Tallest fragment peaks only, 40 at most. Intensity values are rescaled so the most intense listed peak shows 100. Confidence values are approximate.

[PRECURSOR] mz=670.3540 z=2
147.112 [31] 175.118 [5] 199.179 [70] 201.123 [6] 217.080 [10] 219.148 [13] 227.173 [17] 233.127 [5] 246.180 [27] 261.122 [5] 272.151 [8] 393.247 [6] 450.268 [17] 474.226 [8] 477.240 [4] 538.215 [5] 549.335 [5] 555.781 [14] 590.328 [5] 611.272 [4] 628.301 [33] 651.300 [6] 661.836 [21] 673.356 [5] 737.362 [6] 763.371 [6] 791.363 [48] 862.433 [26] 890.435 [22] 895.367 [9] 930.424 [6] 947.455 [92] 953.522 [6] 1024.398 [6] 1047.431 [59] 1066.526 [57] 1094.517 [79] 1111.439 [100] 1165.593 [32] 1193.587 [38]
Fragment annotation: 147.112 = y1 +K, 246.180 = y2 +V, 393.247 = y3 +F, 450.268 = y4 +G, 549.335 = y5 +V, 628.301 = b5, 791.363 = b6 +Y, 890.435 = b7 +V, 947.455 = b8 +G, 474.226 = b8 2+, 1094.517 = b9 +F, 1193.587 = b10 +V, 611.272 = b5-NH3, 930.424 = b8-NH3, 763.371 = a6, 862.433 = a7, 1066.526 = a9, 1165.593 = a10, 661.836 = p-NH3 2+
Candidate: RDLNEYVGFVK
Confidence: 0.99
Precursor mass error: +0.2 ppm | Explained intensity: 61% | Cleavages seen: 6 of 10 | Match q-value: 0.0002 | Neutral mass: 1338.693 Da | Order not shown by the fragments: R1-E5

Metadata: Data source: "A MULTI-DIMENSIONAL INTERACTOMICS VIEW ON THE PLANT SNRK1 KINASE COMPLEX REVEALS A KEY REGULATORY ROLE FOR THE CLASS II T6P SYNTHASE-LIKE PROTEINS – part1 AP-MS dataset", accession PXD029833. The sample comes from Arabidopsis thaliana. Enzyme used for proteolysis: trypsin.